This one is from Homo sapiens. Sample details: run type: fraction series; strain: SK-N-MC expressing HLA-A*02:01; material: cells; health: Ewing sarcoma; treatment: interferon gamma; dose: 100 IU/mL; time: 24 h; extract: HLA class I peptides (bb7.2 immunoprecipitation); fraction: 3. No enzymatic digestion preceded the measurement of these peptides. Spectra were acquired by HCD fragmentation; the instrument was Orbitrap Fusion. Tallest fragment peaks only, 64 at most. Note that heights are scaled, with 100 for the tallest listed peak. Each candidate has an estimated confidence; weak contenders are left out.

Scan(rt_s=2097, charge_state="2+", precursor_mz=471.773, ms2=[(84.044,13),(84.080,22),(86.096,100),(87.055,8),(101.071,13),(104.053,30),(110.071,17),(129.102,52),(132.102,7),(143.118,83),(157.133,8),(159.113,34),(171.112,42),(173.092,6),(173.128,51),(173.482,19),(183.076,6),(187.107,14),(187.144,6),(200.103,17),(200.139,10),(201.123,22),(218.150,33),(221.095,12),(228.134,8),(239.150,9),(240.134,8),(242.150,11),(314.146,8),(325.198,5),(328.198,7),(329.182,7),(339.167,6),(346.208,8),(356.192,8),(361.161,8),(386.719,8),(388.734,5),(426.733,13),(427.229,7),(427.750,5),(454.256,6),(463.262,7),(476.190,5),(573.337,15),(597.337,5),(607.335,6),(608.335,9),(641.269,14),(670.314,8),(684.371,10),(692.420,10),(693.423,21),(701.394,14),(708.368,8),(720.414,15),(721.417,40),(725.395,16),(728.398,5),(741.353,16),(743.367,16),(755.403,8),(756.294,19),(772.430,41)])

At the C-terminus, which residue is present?
A (alanine).

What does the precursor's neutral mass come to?
The value is 941.531 Da, the product of (m/z − 1.00728) and 2.

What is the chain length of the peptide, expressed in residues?
9 residues in total.

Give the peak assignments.
218.150 -> y2+, 346.208 -> y3+, 573.337 -> y5+, 701.394 -> y6+, 772.430 -> y7+, 386.719 -> y7++, 171.112 -> b2+, 242.150 -> b3+, 597.337 -> b6+, 725.395 -> b7+, 200.139 -> y2-H2O+, 201.123 -> y2-NH3+, 328.198 -> y3-H2O+, 329.182 -> y3-NH3+, 684.371 -> y6-NH3+, 755.403 -> y7-NH3+, 708.368 -> b7-NH3+, 143.118 -> a2+, 463.262 -> precursor-NH3++, 200.103 -> internal-AQ, 228.134 -> internal-NL, 314.146 -> internal-AQN, 356.192 -> internal-QNL, 427.229 -> internal-LAQN, 84.044 -> Q-NH3 immonium, 84.080 -> K-NH3 immonium, 86.096 -> L/I immonium, 87.055 -> N immonium, 101.071 -> Q immonium

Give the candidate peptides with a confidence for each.
GLAQNLQKA (confident, 99%)

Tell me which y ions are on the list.
y2, y3, y5, y6 and y7.

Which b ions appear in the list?
b2, b3, b6 and b7.

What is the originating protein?
5'-3' DNA helicase ZGRF1 (ZGRF1, Q86YA3), residues 1314 to 1322.